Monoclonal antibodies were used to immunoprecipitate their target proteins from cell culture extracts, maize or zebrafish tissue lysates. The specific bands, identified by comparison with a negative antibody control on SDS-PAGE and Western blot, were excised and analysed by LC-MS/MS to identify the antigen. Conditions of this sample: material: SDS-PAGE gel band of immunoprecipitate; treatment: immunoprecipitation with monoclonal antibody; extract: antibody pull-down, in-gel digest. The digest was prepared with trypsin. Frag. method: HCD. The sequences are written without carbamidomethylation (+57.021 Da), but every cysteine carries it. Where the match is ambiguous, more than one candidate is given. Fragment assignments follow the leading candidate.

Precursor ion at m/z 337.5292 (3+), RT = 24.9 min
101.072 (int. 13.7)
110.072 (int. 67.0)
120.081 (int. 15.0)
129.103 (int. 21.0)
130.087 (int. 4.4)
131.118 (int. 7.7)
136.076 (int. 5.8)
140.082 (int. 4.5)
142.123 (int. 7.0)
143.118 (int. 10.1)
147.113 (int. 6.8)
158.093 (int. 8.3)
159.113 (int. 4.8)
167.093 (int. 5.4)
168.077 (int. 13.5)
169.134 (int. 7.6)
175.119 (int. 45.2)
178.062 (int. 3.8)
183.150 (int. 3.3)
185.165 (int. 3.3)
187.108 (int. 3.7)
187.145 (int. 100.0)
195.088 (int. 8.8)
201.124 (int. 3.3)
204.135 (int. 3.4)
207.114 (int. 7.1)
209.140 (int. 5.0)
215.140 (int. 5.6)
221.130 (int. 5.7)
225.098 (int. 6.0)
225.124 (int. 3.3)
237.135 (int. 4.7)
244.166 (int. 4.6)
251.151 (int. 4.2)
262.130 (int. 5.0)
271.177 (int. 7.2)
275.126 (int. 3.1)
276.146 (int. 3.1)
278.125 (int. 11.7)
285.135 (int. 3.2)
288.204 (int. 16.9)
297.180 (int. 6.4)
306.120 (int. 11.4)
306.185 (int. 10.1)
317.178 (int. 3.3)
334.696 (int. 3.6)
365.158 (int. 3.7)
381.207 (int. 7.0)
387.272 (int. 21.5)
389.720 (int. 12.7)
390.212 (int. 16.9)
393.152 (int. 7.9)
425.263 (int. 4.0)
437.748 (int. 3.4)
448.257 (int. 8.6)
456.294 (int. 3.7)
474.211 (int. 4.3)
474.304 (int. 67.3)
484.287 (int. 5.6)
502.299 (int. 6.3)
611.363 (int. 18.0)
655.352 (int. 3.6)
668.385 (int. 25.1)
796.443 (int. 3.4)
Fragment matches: y(1) (175.119) | y(2) (288.204) | y(3) (387.272) | y(4) (474.304) | y(5) (611.363) | y(5)++ (306.185) | y(6) (668.385) | y(6)++ (334.696) | y(7) (796.443) | b(2) (215.140) | y(1)-NH3 (158.093) | y(2)-NH3 (271.177) | y(4)-H2O (456.294) | y(5)-H2O++ (297.180) | y(7)-H2O++ (389.720) | y(7)-NH3++ (390.212) | a(2) (187.145) | internal SV-CO (159.113) | internal GH-CO (167.093) | internal SV (187.108) | internal GH (195.088) | internal HS (225.098) | imm. Q (101.072) | imm. H (110.072)
Peptide matches:
* TLQGHSVIR (confidence 99%)
Molecular formula: C43H75N15O13; Monoisotopic mass: 1009.5669 Da; Precursor error: -1.1 ppm; Intensity explained: 66%; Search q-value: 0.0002; Taxon: Homo sapiens